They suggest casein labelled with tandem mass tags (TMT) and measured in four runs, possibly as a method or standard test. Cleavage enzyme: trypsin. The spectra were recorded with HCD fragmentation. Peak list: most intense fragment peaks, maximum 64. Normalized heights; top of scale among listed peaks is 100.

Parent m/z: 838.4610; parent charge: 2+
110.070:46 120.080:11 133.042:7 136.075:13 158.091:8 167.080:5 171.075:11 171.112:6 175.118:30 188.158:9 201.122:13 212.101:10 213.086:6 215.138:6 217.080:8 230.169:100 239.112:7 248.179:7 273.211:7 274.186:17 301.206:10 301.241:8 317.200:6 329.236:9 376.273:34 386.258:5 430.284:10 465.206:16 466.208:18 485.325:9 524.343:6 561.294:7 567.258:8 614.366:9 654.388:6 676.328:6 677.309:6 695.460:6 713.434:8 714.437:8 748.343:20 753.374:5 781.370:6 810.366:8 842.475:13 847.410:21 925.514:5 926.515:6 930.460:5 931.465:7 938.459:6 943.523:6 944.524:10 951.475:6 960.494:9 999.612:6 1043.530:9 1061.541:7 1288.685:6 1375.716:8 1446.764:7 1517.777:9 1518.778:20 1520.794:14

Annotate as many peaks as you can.
y1+ +R (175.118) | y2+ +V (274.186) | y9+ (999.612) | y11+ +C[Carbamidomethyl]E (1288.685) | y12+ +S (1375.716) | b1+ +[TMT6plex]-A (301.206) | b4+ +SC[Carbamidomethyl]E (677.309) | b5+ +A (748.343) | b6+ +V (847.410) | b7+ +L (960.494) | b8+ +T (1061.541) | y1-NH3+ (158.091) | b8-H2O+ (1043.530) | a1+ (273.211) | immonium C(cam) (133.042) | whole tag (230.169)

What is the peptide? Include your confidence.
[TMT6plex]-ASC[Carbamidomethyl]EAVLTVLEVR
Probability correct: 0.99

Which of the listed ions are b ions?
b1, b4, b5, b6, b7 and b8.

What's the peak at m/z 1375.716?
The signal at m/z 1375.716 corresponds to y12+, namely the last 12 residues (SCEAVLTVLEVR), charge 1+.

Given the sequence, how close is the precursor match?
The calculated m/z comes out at 838.4661, for an error of -6.1 ppm.